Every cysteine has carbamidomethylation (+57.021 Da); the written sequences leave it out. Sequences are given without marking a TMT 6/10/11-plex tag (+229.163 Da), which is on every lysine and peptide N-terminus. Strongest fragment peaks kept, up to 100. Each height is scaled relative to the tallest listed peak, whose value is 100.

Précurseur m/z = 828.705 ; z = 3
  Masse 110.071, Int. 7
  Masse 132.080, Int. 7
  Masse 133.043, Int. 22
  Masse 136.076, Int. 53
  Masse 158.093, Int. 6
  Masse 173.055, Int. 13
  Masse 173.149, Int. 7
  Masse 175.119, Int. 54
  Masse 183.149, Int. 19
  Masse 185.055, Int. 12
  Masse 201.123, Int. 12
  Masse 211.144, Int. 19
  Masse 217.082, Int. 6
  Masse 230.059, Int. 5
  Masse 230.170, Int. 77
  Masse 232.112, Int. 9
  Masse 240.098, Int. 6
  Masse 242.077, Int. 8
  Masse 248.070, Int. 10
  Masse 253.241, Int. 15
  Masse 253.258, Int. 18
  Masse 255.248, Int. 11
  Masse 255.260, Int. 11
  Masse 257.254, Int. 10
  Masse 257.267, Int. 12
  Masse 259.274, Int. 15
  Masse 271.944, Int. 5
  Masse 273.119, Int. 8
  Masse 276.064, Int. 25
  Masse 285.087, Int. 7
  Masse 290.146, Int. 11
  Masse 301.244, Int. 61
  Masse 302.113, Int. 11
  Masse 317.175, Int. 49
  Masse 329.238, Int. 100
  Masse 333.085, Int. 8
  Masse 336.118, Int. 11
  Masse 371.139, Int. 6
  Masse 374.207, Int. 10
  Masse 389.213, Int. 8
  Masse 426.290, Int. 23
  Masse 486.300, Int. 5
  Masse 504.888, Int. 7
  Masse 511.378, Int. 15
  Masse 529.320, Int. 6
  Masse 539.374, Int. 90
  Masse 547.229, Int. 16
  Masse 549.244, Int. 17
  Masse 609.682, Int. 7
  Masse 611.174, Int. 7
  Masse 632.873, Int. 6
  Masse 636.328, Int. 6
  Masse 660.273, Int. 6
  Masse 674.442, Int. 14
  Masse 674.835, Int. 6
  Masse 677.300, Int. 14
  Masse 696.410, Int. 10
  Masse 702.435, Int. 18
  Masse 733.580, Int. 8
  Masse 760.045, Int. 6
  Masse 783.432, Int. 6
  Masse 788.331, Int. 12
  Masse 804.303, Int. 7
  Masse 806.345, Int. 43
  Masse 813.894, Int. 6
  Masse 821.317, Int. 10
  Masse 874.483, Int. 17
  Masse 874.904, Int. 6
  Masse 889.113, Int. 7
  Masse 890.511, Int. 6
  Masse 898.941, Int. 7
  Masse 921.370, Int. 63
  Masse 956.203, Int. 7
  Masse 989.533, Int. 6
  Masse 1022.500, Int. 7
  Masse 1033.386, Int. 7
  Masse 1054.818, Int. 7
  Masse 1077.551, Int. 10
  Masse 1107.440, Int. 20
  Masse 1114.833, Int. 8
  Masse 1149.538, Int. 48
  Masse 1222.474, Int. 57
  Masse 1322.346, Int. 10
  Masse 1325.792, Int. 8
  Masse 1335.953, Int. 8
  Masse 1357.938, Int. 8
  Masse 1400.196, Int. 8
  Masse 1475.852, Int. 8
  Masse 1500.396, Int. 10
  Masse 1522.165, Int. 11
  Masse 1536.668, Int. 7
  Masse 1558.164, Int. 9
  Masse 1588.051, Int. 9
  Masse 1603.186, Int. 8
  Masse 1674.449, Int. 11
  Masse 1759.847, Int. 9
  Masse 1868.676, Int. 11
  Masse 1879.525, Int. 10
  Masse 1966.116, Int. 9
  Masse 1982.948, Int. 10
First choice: VPLYGDCDIDWDEQCVDR, 0.99
Modifications: only the fixed ones
Molecular formula: C103[13C]4H159N26[15N]O37S2
Calculated mass: 2483.0936 Da
Explained intensity: 62%
Precursor neutral mass: 2483.093 Da
Order not fixed by the main ion series: G5-D6, C7-D8
Fragment annotation:
m/z 133.04: immonium C(cam)
m/z 136.08: immonium Y
m/z 158.09: y1-NH3
m/z 173.06: int(GD)
m/z 175.12: y1
m/z 183.15: int(PL-CO)
m/z 211.14: int(PL)
m/z 230.17: whole tag
m/z 248.07: int(DC-CO)
m/z 273.12: y2-NH3
m/z 276.06: int(DC)
m/z 290.15: y2
m/z 301.24: a1
m/z 302.11: int(DW)
m/z 329.24: b1
m/z 333.09: int(GDC)
m/z 336.12: int(YGD)
m/z 374.21: int(PLY)
m/z 389.21: y3
m/z 426.29: b2
m/z 511.38: a3
m/z 539.37: b3
m/z 549.24: y4
m/z 660.27: y5-NH3
m/z 674.44: a4
m/z 677.30: y5
m/z 702.44: b4
m/z 788.33: y6-H2O
m/z 806.35: y6
m/z 874.48: b6
m/z 921.37: y7
m/z 1107.44: y8
m/z 1149.54: b8
m/z 1222.47: y9

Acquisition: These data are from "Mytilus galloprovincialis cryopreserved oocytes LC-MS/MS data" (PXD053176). The sample was taken from Mytilus galloprovincialis. Sample conditions: material: oocytes; multiplexed conditions: seawater control, DMSO 1.5 M, ethylene glycol 1.5 M, each cryoprotectant with flash freezing or monitored slow freezing; fraction: 3. enzyme=trypsin. Data acquired on LTQ Orbitrap Elite.